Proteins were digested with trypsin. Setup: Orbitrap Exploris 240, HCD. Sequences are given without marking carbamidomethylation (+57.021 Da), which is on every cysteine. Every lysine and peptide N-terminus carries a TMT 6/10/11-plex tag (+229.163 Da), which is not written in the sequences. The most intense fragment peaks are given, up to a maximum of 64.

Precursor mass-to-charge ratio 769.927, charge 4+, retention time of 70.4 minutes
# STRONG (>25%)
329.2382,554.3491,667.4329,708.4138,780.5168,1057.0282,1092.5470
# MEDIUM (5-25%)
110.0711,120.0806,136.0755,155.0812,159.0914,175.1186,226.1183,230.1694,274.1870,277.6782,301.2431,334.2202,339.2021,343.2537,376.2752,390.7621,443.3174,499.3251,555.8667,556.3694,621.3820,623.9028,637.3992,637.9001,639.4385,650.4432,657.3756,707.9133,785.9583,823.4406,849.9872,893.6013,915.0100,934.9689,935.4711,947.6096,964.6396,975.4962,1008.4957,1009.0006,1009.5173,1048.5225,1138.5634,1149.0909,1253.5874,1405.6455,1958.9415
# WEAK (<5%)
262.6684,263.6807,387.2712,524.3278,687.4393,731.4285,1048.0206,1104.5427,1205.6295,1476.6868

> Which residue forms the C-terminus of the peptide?
R = arginine.

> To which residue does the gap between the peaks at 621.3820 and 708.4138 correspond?
Between the peaks lies a gap of 87.0318, matching serine (S), for which the residue mass is 87.0320.

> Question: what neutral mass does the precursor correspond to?
3075.679 Da, from (m/z − 1.00728) × 4.

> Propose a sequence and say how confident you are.
VPQLLIAPFKEEDEWDSPHIVR
ID confidence: 0.99

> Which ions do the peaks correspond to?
{"immonium H": 110.0711, "immonium F": 120.0806, "immonium W": 159.0914, "y1": 175.1186, "int(PQ)": 226.1183, "whole tag": 230.1694, "y4^2+": 262.6684, "y2": 274.1870, "a1": 301.2431, "b1": 329.2382, "int(PQL)": 339.2021, "y3": 387.2712, "y4": 524.3278, "b3": 554.3491, "y5": 621.3820, "a4": 639.4385, "b4": 667.4329, "y6": 708.4138, "int(PFKE)": 731.4285, "b5": 780.5168, "y7": 823.4406, "b6": 893.6013, "y13^2+": 934.9689, "y13^2+ isotope": 935.4711, "b7-NH3": 947.6096, "b7": 964.6396, "int(PFKEED)": 975.4962, "y14^2+": 1008.4957, "y14^2+ isotope": 1009.0006, "y8": 1009.5173, "y15-H2O^2+": 1048.0206, "y15-NH3^2+": 1048.5225, "y15^2+": 1057.0282, "y16^2+": 1092.5470, "y9": 1138.5634, "y17^2+": 1149.0909, "y18^2+": 1205.6295, "y10": 1253.5874}

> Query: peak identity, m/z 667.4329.
The peak at m/z 667.4329 is assigned to b4, which represents the first 4 residues (VPQL), charge 1+.